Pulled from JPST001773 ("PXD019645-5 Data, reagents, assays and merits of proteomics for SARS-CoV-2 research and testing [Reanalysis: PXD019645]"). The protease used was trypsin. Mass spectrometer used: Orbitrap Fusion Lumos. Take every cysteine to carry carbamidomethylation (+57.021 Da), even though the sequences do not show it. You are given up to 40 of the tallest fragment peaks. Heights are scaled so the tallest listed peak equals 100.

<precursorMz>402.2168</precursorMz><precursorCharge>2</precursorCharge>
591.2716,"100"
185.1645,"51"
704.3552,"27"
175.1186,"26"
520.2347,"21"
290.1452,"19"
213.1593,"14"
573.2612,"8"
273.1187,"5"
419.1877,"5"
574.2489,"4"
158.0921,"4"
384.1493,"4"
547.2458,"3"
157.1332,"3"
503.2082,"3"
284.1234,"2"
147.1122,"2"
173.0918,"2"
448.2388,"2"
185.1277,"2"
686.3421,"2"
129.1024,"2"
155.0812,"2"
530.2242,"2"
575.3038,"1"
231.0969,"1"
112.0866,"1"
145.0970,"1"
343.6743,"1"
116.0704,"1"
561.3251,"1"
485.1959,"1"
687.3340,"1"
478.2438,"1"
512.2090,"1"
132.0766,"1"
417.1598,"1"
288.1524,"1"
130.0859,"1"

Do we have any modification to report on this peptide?
The answer is no.

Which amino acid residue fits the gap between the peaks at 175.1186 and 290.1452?
Taking the difference yields 115.0266, in agreement with aspartate (D), residue mass 115.0269.

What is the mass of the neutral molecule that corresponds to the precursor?
802.419 Da = 2 × (m/z − 1.00728).

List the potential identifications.
VLATEDR
How sure: firm, 99%

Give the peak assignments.
175.1186 = y1, 290.1452 = y2, 419.1877 = y3, 520.2347 = y4, 591.2716 = y5, 704.3552 = y6, 213.1593 = b2, 158.0921 = y1-NH3, 273.1187 = y2-NH3, 503.2082 = y4-NH3, 573.2612 = y5-H2O, 574.2489 = y5-NH3, 686.3421 = y6-H2O, 687.3340 = y6-NH3, 343.6743 = y6-H2O 2+, 185.1645 = a2, 145.0970 = int. AT-CO, 155.0812 = int. AT-H2O, 157.1332 = int. LA-CO, 173.0918 = int. AT, 185.1277 = int. LA, 231.0969 = int. TE, 417.1598 = int. ATED, 112.0866 = imm(R-NH3)

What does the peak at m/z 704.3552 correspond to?
The peak at m/z 704.3552 is assigned to y6, which represents the last 6 residues (LATEDR), charge 1+.

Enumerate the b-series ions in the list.
b2.

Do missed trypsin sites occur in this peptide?
No, none.